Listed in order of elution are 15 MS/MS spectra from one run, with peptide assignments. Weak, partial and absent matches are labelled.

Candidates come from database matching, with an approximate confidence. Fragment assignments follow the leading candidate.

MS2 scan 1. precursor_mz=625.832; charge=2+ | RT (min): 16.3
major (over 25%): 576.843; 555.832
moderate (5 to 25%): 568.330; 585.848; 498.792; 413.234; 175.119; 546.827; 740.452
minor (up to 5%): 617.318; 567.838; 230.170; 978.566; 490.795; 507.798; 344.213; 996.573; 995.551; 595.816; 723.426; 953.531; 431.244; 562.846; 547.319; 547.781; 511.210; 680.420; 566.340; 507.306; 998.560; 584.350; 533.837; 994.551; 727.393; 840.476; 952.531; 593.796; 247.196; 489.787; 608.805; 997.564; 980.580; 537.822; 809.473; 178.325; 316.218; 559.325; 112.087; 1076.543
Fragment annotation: y1 +R 175.119, y6 740.452, b1 +[TMT6plex]-N 344.213, b2 +S[Phospho] 511.210, b7 1076.543, y6-NH3 723.426, y7-H3PO4 809.473, b2-H3PO4 413.234, b7-H3PO4 978.566, b7-H3PO4^2 489.787, a1 316.218, precursor-H3PO4^2 576.843, precursor-NH3^2 617.318, PQALR internal 566.340, imm R-NH3 112.087, intact tag 230.170
Best candidate: [TMT6plex]-NS[Phospho]PQALRR - 90%
Modifications: a TMT 6/10/11-plex tag on the N-terminus and phosphorylation on S2 | Chemical formula: C46[13C]4H89N17[15N]O17P | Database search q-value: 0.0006 | Observed mass: 1249.649 Da | Order not shown by the fragments: P3-R7

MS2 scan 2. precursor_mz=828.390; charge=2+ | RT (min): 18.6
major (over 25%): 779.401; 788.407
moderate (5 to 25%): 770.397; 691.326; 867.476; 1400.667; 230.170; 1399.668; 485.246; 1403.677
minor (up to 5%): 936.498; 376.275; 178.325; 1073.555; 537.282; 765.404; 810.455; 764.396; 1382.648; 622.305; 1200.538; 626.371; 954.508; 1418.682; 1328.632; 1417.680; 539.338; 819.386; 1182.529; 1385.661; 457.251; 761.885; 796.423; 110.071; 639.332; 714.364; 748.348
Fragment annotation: y1 +K[TMT6plex] 376.275, y2 +Y 539.338, y3 +S 626.371, y5 +PS 810.455, y6 +G 867.476, b4 485.246, b5 +H 622.305, y7-H3PO4 936.498, y8-H3PO4 1073.555, y8-H3PO4^2 537.282, b6-H3PO4 691.326, b7-H3PO4 748.348, b11-H3PO4 1182.529, a4 457.251, precursor-H3PO4^2 779.401, precursor-H2O^2 819.386, imm H 110.071, intact tag 230.170
Best candidate: [Acetyl]-ASQRHS[Phospho]GPSSYK[TMT6plex] - 99%
Modifications: acetylation on the N-terminus, phosphorylation on S6 and a TMT 6/10/11-plex tag on K12 | Chemical formula: C64[13C]4H108N20[15N]O25P | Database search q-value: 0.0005 | Observed mass: 1654.765 Da | Order not shown by the fragments: A1-R4, P8-S9

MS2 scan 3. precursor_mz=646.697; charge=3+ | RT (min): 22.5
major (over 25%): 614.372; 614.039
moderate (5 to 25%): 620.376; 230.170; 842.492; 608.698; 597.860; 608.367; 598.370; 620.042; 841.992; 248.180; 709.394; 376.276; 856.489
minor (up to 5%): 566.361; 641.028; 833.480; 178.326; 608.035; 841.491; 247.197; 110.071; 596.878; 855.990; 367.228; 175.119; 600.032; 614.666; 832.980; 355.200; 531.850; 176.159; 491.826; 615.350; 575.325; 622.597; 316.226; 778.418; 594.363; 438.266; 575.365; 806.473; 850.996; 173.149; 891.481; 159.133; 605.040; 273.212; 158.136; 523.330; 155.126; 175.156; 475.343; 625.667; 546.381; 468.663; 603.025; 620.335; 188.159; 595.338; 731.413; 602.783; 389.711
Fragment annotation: y1 +K[TMT6plex] 376.276, y5^2 531.850, y6^2 +S[Phospho] 615.350, b1 +[TMT6plex]-H 367.228, b2 +R 523.330, b3 +A 594.363, b4 +D 709.394, b4^2 355.200, y6-H3PO4^2 566.361, b5-H3PO4 778.418, b5-H3PO4^2 389.711, precursor-H3PO4^3 614.039, imm H 110.071, intact tag 230.170
Best candidate: [TMT6plex]-HRADS[Phospho]K[TMT6plex]ESLK[TMT6plex] - 95%
Modifications: a TMT 6/10/11-plex tag on the N-terminus, phosphorylation on S5, a TMT 6/10/11-plex tag on K6 and a TMT 6/10/11-plex tag on K10 | Chemical formula: C72[13C]12H144N20[15N]3O26P | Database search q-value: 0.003 | Observed mass: 1937.069 Da | Order not shown by the fragments: K6-L9

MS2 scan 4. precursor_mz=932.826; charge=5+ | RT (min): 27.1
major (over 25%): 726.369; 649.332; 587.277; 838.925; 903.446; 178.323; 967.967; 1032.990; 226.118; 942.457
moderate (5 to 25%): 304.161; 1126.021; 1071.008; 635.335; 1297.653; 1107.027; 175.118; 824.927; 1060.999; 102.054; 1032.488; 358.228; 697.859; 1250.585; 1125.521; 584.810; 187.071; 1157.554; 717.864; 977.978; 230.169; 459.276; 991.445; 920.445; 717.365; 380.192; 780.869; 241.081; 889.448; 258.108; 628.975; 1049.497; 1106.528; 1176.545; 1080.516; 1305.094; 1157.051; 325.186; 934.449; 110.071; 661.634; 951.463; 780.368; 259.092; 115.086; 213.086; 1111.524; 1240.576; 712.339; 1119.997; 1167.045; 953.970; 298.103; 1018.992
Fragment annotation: y1 +R 175.118, y2 +E 304.161, y5 +PGE 587.277, y17^2 991.445, y20^2 +GEA 1119.997, b1 +[TMT6plex]-Q 358.228, b2 +T 459.276, b8^2 584.810, b9 +E 1297.653, b9^2 649.332, b10^2 +P 697.859, b11^2 +G 726.369, b13^2 +PQ 838.925, b14^2 +E 903.446, b15^2 +E 967.967, b16^2 +E 1032.488, b17^2 +G 1060.999, b18^2 +E 1125.521, y14-H3PO4^2 780.368, y17-H3PO4^2 942.457, y18-H3PO4^2 977.978, y20-H3PO4^2 1071.008, y21-H3PO4^2 1106.528, y22-H3PO4^2 1157.051, b11-H2O^2 717.365, b19-H2O^2 1167.045, EG internal 187.071, PQ internal 226.118, EE-H2O internal 241.081, QE internal 258.108, EE internal 259.092, PQV internal 325.186, PGPQ internal 380.192, imm E 102.054, imm H 110.071, intact tag 230.169, b11-H2O^2 M+1 717.864, y14-H3PO4^2 M+1 780.869, b16^2 M+1 1032.990, y21-H3PO4^2 M+1 1107.027, b18^2 M+1 1126.021, y22-H3PO4^2 M+1 1157.554
Best candidate: [TMT6plex]-QTPERPTEEPGPQEEEGETAGEAPQVHHAATERTS[Phospho]PGEER - 80%; else [TMT6plex]-QTPERPTEEPGPQEEEGETAGEAPQVHHAATERT[Phospho]SPGEER - 10%; else [TMT6plex]-QTPERPTEEPGPQEEEGETAGEAPQVHHAAT[Phospho]ERTSPGEER - 10%
Observed mass: 4659.094 Da

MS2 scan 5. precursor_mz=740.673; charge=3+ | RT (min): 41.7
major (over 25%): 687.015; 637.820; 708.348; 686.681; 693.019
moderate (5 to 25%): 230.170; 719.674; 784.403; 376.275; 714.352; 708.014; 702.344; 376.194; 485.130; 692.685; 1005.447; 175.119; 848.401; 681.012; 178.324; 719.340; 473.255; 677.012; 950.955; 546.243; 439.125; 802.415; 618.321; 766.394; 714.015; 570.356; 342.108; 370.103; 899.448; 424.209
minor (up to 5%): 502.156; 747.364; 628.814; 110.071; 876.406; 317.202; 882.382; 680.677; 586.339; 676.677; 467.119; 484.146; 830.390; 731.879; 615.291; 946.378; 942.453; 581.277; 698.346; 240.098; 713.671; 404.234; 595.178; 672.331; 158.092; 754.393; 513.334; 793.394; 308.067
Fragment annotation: y1 +R 175.119, y4 +GGS 376.194, y6 +LE 618.321, y7 +E 747.364, y8 +E 876.406, y9 +E 1005.447, y10^2 +R 581.277, y11^2 +I 637.820, b1 +[TMT6plex]-S 317.202, b2 +S 404.234, b6 946.378, y1-NH3 158.092, y11-H2O^2 628.814, b3-H3PO4 473.255, b4-H3PO4 586.339, b6-H3PO4 848.401, b6-CH4SO 882.382, precursor-H3PO4^3 708.014, precursor-CH4SO^3 719.340, intact tag 230.170, precursor-CH4SO^3 M+1 719.674
Best candidate: [TMT6plex]-SSS[Phospho]LM[Oxidation]DIREEELEGGSR - 95%
Modifications: a TMT 6/10/11-plex tag on the N-terminus, phosphorylation on S3 and oxidation on M5 | Chemical formula: C83[13C]4H148N24[15N]O38PS | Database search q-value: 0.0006 | Observed mass: 2218.997 Da | Order not shown by the fragments: S3-D6, L12-E13, G14-S16

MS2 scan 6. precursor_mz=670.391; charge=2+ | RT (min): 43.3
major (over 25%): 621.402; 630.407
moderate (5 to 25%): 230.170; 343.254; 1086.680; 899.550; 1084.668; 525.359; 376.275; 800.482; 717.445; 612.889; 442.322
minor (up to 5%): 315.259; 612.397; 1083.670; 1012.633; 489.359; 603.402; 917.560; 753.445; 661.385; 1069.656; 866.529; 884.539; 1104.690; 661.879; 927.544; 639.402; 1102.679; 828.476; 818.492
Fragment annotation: y1 +K[TMT6plex] 376.275, y2 +L 489.359, y3 +N 603.402, y4 +N 717.445, b1 +[TMT6plex]-I 343.254, b2 +V 442.322, y5-H3PO4 800.482, y6-H3PO4 899.550, b3-H3PO4 525.359, b4-H3PO4 639.402, b5-H3PO4 753.445, b6-H3PO4 866.529, a1 315.259, precursor-H3PO4^2 621.402, precursor-H2O^2 661.385, precursor-NH3^2 661.879, intact tag 230.170
Best candidate: [TMT6plex]-IVT[Phospho]NNLK[TMT6plex] - 98%
Modifications: a TMT 6/10/11-plex tag on the N-terminus, phosphorylation on T3 and a TMT 6/10/11-plex tag on K7 | Chemical formula: C51[13C]8H105N12[15N]2O18P | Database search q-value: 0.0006 | Observed mass: 1338.767 Da | Order not shown by the fragments: none

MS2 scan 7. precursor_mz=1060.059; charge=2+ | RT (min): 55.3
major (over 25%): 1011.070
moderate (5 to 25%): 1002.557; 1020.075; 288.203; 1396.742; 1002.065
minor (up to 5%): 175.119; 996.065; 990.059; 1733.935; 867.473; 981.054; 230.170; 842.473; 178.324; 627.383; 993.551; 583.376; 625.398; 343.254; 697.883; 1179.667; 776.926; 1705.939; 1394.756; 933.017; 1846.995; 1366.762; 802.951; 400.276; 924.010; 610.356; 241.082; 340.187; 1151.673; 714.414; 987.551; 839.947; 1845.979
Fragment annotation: y1 +R 175.119, y2 +L 288.203, y5 +PLE 627.383, y6 +S 714.414, y7 +Q 842.473, y12 1396.742, y13^2 +R 776.926, b1 +[TMT6plex]-L 343.254, b2 +G 400.276, y5-NH3 610.356, y15-H3PO4^2 839.947, b4-H3PO4 625.398, b9-H3PO4 1179.667, b11-H3PO4 1394.756, b11-H3PO4^2 697.883, b13-H3PO4^2 802.951, b14-H3PO4 1733.935, b14-H3PO4^2 867.473, b15-H3PO4^2 924.010, precursor-H3PO4^2 1011.070, PLE internal 340.187, intact tag 230.170
Best candidate: [TMT6plex]-LGS[Phospho]RPSIQEQSPLELR - 99%
Modifications: a TMT 6/10/11-plex tag on the N-terminus and phosphorylation on S3 | Chemical formula: C85[13C]4H153N25[15N]O31P | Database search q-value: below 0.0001 | Observed mass: 2118.103 Da | Order not shown by the fragments: P5-E9, P12-E14

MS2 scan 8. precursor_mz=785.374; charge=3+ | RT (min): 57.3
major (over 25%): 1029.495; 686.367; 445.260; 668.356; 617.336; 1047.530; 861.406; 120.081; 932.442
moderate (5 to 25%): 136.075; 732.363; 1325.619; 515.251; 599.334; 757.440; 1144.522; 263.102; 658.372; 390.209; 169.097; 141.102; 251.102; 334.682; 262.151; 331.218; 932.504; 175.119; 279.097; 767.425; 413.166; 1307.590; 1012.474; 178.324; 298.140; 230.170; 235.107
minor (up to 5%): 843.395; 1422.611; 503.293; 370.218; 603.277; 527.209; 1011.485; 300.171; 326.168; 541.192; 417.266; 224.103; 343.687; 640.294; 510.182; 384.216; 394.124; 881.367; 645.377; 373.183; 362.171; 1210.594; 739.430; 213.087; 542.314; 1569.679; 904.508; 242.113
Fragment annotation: y1 +R 175.119, y2 +S 262.151, y3 +Q 390.209, y4 +I 503.293, y5 +N 617.336, y6 +D 732.363, y7 +E 861.406, y8 +A 932.442, y9 +P 1029.495, y9^2 515.251, y10 +D 1144.522, y11 +Y 1307.590, y12 +D 1422.611, y13 +F 1569.679, b1 +[TMT6plex]-T 331.218, b2 +N 445.260, b3 +P 542.314, b4 +G 599.334, b5 +S 686.367, b7 +VF 932.504, b8 +D 1047.530, b9 +Y 1210.594, b10 +D 1325.619, y3-NH3 373.183, y7-H2O 843.395, y9-H2O 1011.485, y9-NH3 1012.474, b5-H2O 668.356, b6-H2O 767.425, a2 417.266, a5 658.372, a7 904.508, PA-CO internal 141.102, PA internal 169.097, DP internal 213.087, PGS-H2O internal 224.103, FD-CO internal 235.107, PGS internal 242.113, DY-CO internal 251.102, FD internal 263.102, DY internal 279.097, PAE internal 298.140, VFD internal 362.171, DYD internal 394.124, DPAE internal 413.166, PAEDN internal 527.209, FDYD internal 541.192, PGSVFD internal 603.277, PAEDNI internal 640.294, imm F 120.081, imm Y 136.075, intact tag 230.170
Best candidate: [TMT6plex]-TNPGSVFDYDPAEDNIQSR - 99%
Modifications: a TMT 6/10/11-plex tag on the N-terminus | Chemical formula: C98[13C]4H153N26[15N]O37 | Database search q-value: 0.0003 | Observed mass: 2353.100 Da | Order not shown by the fragments: none

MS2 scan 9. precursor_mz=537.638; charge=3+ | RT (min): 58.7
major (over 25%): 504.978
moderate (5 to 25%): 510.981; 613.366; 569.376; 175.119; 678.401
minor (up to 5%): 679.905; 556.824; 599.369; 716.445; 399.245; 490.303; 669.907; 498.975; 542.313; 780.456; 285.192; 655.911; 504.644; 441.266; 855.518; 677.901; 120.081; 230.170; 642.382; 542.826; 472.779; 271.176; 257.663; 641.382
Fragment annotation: y1 +R 175.119, y5 569.376, y5^2 285.192, y6 +F 716.445, y2-NH3 271.176, y7-NH3 855.518, b3-H3PO4 441.266, b4-H3PO4 542.313, b5-H3PO4 641.382, b6-H3PO4^2 399.245, b7-H3PO4^2 472.779, b9-H3PO4^2 556.824, b10-H3PO4^2 613.366, b11-H3PO4^2 669.907, precursor-H3PO4^3 504.978, imm F 120.081, intact tag 230.170
Best candidate: [TMT6plex]-AGT[Phospho]TVRFPAIIR - 75%; else [TMT6plex]-AGTT[Phospho]VRFPAIIR - 25%
Observed mass: 1609.892 Da

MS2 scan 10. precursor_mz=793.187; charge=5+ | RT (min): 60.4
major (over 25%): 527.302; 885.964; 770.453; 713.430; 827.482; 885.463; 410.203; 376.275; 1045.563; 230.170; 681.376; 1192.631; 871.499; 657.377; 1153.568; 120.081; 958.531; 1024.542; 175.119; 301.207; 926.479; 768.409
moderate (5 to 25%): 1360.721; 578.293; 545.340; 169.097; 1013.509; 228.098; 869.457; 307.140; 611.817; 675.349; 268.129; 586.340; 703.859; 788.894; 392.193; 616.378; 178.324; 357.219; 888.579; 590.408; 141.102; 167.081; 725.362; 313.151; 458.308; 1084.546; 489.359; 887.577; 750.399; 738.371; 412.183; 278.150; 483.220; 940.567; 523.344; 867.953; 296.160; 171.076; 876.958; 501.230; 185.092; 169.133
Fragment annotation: y1 +R 175.119, y4 +GLL 458.308, y5 +S 545.340, y6 +A 616.378, y7 +P 713.430, y7^2 357.219, y8 +G 770.453, y9 +T 871.499, y10 +S 958.531, y11 +S 1045.563, y12 +F 1192.631, y14 +PA 1360.721, y18^2 885.463, b1 +[TMT6plex]-A 301.207, b3 +PE 527.302, b5 +PG 681.376, b6 +S 768.409, b7 +T 869.457, b8 +G 926.479, b9 +S 1013.509, b10 +A 1084.546, b6-H2O 750.399, b11-H3PO4 1153.568, AP-CO internal 141.102, PS-H2O internal 167.081, AP internal 169.097, PS internal 185.092, PPT-H2O internal 278.150, PPT internal 296.160, PTN internal 313.151, PPTN internal 410.203, PSTGSA internal 501.230, PPTNPA internal 578.293, imm F 120.081, intact tag 230.170, y18^2 M+1 885.964
Best candidate: [TMT6plex]-APEPGSTGSAS[Phospho]PVGSTPSTGSAPPTNPAFSSTGPASGLLR - 95%
Modifications: a TMT 6/10/11-plex tag on the N-terminus and phosphorylation on S11 | Chemical formula: C163[13C]4H267N45[15N]O63P | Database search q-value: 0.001 | Observed mass: 3960.899 Da | Order not shown by the fragments: P2-E3, P4-G5, S11-A22, P23-N26, P27-A28, G37-L39

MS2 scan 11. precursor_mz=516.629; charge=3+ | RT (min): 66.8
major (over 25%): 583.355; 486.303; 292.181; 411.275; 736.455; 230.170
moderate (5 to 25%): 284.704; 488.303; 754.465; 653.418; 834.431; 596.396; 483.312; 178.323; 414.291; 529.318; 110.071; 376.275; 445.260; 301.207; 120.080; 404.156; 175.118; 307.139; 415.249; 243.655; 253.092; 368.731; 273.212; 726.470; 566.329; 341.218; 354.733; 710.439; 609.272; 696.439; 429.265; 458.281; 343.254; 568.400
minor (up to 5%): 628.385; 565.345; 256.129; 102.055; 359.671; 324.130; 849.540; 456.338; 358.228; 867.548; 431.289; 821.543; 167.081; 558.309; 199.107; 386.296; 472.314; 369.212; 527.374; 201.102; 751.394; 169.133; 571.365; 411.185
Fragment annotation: y1 +R 175.118, y4 +PLT 486.303, y4^2 243.655, y5 +P 583.355, y5^2 292.181, y6 +I 696.439, b1 +[TMT6plex]-A 301.207, b2 +L 414.291, b5 +S[Phospho]LG 751.394, y5-H2O 565.345, y5-NH3 566.329, b3-H3PO4 483.312, b4-H3PO4 596.396, b5-H3PO4 653.418, b6-H3PO4 754.465, b6-H2O 834.431, b7-H3PO4 867.548, a1 273.212, a2 386.296, GTIP internal 369.212, intact tag 230.170
Best candidate: [TMT6plex]-ALS[Phospho]LGTIPPLTR - 99%
Modifications: a TMT 6/10/11-plex tag on the N-terminus and phosphorylation on S3 | Chemical formula: C64[13C]4H120N16[15N]O21P | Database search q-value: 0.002 | Observed mass: 1546.865 Da | Order not shown by the fragments: S3-G5, P9-T11

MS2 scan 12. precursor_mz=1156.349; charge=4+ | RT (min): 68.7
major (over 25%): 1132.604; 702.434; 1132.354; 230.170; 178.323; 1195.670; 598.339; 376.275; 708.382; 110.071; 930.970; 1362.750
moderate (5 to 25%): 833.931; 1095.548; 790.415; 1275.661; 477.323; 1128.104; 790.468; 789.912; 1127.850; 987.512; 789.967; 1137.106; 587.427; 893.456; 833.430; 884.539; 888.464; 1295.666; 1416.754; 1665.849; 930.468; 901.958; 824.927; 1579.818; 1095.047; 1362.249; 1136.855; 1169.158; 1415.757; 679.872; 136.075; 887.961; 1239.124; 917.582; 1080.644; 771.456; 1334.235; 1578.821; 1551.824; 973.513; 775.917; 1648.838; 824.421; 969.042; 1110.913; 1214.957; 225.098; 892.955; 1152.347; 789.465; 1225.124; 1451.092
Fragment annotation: y1 +K[TMT6plex] 376.275, y2 +T 477.323, y4 +PQ 702.434, b1 +[TMT6plex]-K[TMT6plex] 587.427, b5 917.582, b6 +Y 1080.644, b7 +D 1195.670, b7^2 598.339, b8^2 +Y 679.872, b9 +G 1415.757, b9^2 708.382, b10 +Y 1578.821, b10^2 789.912, b11 +S 1665.849, b11^2 833.430, b12^2 +H 901.958, b13^2 +G 930.468, b16^2 +LTD 1095.047, y5-H3PO4 771.456, y6-H3PO4 884.539, y10-H3PO4^2 789.967, y11-NH3^2 887.961, b11-NH3 1648.838, b11-H2O^2 824.421, b12-H2O^2 892.955, SH internal 225.098, imm H 110.071, imm Y 136.075, intact tag 230.170, b10^2 M+1 790.415, y10-H3PO4^2 M+1 790.468, b11-H2O^2 M+1 824.927, b11^2 M+1 833.931, y11-NH3^2 M+1 888.464, b12-H2O^2 M+1 893.456, b13^2 M+1 930.970, b16^2 M+1 1095.548, b9 M+1 1416.754, b10 M+1 1579.818
Best candidate: [TMT6plex]-K[TMT6plex]TASAYDYGYSHGLTDSSLLLEDYSSK[TMT6plex]LS[Phospho]PQTK[TMT6plex] - 65%; else [TMT6plex]-K[TMT6plex]TASAYDYGYSHGLTDSSLLLEDYS[Phospho]SK[TMT6plex]LSPQTK[TMT6plex] - 10%; else [TMT6plex]-K[TMT6plex]TASAYDYGYSHGLTDSSLLLEDYSS[Phospho]K[TMT6plex]LSPQTK[TMT6plex] - 10%
Observed mass: 4621.367 Da

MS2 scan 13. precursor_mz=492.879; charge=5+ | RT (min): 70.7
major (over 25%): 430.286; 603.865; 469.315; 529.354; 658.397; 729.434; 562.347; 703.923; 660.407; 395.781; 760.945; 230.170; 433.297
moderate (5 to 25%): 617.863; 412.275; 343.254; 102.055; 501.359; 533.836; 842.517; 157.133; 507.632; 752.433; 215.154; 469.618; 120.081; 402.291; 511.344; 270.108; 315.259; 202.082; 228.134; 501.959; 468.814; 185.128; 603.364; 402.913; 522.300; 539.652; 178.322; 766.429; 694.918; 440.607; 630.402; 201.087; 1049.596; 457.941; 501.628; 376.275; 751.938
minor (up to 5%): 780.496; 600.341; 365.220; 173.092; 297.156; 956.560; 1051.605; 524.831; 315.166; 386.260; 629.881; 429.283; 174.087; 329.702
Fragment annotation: y1 +K[TMT6plex] 376.275, y2 +G 433.297, y3^2 +K[TMT6plex] 395.781, y4^2 +F 469.315, y5^2 +E 533.836, y6^2 +G 562.347, b1 +[TMT6plex]-L 343.254, b2 +S 430.286, b3 +V 529.354, b4 +E 658.397, b5 +A 729.434, b6 +L 842.517, b7 +N 956.560, y5-H2O^2 524.831, y7-H3PO4^2 603.865, y8-H3PO4^2 660.407, y9-H3PO4^2 703.923, y10-H3PO4^2 760.945, b2-H2O 412.275, b3-H2O 511.344, a1 315.259, a2 402.291, a3 501.359, a4 630.402, AL-CO internal 157.133, EA-CO internal 173.092, NS-CO internal 174.087, AL internal 185.128, EA internal 201.087, NS internal 202.082, LN internal 228.134, LNS-H2O internal 297.156, LNS internal 315.166, imm E 102.055, imm F 120.081, intact tag 230.170
Best candidate: [TMT6plex]-LSVEALNSLT[Phospho]GEFK[TMT6plex]GK[TMT6plex] - 99%
Modifications: a TMT 6/10/11-plex tag on the N-terminus, phosphorylation on T10, a TMT 6/10/11-plex tag on K14 and a TMT 6/10/11-plex tag on K16 | Chemical formula: C99[13C]12H186N22[15N]3O34P | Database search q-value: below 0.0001 | Observed mass: 2459.359 Da | Order not shown by the fragments: S8-T10

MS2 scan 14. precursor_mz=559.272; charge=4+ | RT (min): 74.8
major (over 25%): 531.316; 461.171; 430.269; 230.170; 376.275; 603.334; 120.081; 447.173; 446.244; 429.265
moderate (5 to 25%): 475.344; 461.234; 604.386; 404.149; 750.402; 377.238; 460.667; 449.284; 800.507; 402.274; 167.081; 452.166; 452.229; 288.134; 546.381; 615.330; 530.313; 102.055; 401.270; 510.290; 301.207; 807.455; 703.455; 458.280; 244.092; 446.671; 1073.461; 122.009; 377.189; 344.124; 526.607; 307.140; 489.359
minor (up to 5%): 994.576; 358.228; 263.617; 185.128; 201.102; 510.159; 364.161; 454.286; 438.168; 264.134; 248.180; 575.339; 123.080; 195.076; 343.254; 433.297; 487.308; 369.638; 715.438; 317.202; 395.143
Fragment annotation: y1 +K[TMT6plex] 376.275, y2 +V 475.344, y3 +E 604.386, y4 +V 703.455, y5 +P 800.507, y6^2 +P 449.284, b1 +[TMT6plex]-F 377.238, b3 +PE 603.334, b4 +F 750.402, b7 +C[Methylthio]SS 1073.461, a3 575.339, imm E 102.055, imm F 120.081, intact tag 230.170
Best candidate: [TMT6plex]-FPEFC[Methylthio]SSPS[Phospho]PPVEVK[TMT6plex] - 75%; else [TMT6plex]-FPEFC[Methylthio]SS[Phospho]PSPPVEVK[TMT6plex] - 20%; else [TMT6plex]-FPEFC[Methylthio]S[Phospho]SPSPPVEVK[TMT6plex] - 5%
Observed mass: 2233.059 Da

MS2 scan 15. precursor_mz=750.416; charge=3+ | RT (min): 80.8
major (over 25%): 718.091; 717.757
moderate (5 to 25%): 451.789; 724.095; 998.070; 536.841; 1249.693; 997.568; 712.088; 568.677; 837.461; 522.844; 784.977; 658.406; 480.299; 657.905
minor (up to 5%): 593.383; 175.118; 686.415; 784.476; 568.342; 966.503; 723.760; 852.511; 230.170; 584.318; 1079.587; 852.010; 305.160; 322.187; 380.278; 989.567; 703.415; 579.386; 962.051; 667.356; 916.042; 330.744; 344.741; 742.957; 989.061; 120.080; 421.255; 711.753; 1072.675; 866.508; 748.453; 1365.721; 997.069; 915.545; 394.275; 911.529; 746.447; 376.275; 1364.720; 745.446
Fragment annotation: y1 +R 175.118, y2 +F 322.187, y3 +V 421.255, y4 +Y 584.318, b2^2 +[TMT6plex]-TK[TMT6plex] 344.741, b3^2 +V 394.275, b4^2 +D 451.789, b5^2 +G 480.299, b6 +L 1072.675, b6^2 536.841, b7^2 +L 593.383, b8^2 +E 657.905, b9^2 +G 686.415, b10^2 +L 742.957, y2-NH3 305.160, y5-H3PO4 667.356, y7-H3PO4 837.461, y8-H3PO4 966.503, y9-H3PO4 1079.587, y11-H3PO4 1249.693, y12-H3PO4 1364.720, b11-H3PO4^2 784.476, b13-H3PO4^2 915.545, precursor-H3PO4^3 717.757, imm F 120.080, intact tag 230.170, b8^2 M+1 658.406, b11-H3PO4^2 M+1 784.977, b13-H3PO4^2 M+1 916.042, y12-H3PO4 M+1 1365.721
Best candidate: [TMT6plex]-TK[TMT6plex]VDGLLEGLT[Phospho]YVFR - 99%
Modifications: a TMT 6/10/11-plex tag on the N-terminus, a TMT 6/10/11-plex tag on K2 and phosphorylation on T11 | Chemical formula: C95[13C]8H168N21[15N]2O30P | Observed mass: 2248.226 Da | Order not shown by the fragments: T1-K2

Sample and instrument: Material from Mus musculus was analysed. Sample details: strain: C57BL/6J; material: quadriceps muscle; extract: TiO2 phosphopeptide enrichment (acetyl-lysine flow-through); sex: female; mixed groups: young, aged, aged + Corylin, pooled reference. Enzymatic digestion was performed using trypsin. The measurements were made on Orbitrap Fusion Lumos.